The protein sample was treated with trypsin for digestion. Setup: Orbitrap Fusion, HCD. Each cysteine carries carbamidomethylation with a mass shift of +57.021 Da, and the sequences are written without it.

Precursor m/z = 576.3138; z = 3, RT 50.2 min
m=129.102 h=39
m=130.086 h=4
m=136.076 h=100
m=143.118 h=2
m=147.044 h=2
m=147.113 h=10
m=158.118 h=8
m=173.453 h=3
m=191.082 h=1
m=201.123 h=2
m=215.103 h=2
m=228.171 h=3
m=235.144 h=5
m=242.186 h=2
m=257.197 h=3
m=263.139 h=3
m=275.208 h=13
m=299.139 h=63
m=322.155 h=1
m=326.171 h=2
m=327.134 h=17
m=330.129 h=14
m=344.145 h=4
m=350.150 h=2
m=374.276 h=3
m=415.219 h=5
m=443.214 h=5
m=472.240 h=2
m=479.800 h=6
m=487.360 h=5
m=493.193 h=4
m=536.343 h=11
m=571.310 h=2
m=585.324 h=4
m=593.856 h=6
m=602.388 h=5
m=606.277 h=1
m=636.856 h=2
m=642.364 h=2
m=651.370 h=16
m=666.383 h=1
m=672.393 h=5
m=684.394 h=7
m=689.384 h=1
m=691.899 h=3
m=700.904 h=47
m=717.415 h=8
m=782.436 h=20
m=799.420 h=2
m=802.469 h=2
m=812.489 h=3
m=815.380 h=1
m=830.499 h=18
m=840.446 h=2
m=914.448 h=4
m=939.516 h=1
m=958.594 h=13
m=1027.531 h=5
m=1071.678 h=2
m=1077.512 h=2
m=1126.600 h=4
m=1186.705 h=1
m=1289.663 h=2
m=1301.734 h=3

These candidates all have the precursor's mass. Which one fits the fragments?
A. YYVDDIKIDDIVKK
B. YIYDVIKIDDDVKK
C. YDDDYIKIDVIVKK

Pick A, YYVDDIKIDDIVKK.

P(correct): 0.99
Peak assignments: 147.113 is y1, 275.208 is y2, 374.276 is y3, 487.360 is y4, 602.388 is y5, 717.415 is y6, 830.499 is y7, 958.594 is y8, 479.800 is y8++, 1071.678 is y9, 536.343 is y9++, 1186.705 is y10, 593.856 is y10++, 1301.734 is y11, 651.370 is y11++, 700.904 is y12++, 782.436 is y13++, 327.134 is b2, 129.102 is y1-H2O, 130.086 is y1-NH3, 257.197 is y2-H2O, 812.489 is y7-H2O, 642.364 is y11-H2O++, 691.899 is y12-H2O++, 299.139 is a2, 215.103 is int(VD), 228.171 is int(VK), 235.144 is int(YV-CO), 242.186 is int(IK), 263.139 is int(YV), 330.129 is int(VDD), 344.145 is int(DDI), 443.214 is int(VDDI), 472.240 is int(DDIK), 493.193 is int(YVDD), 136.076 is immonium Y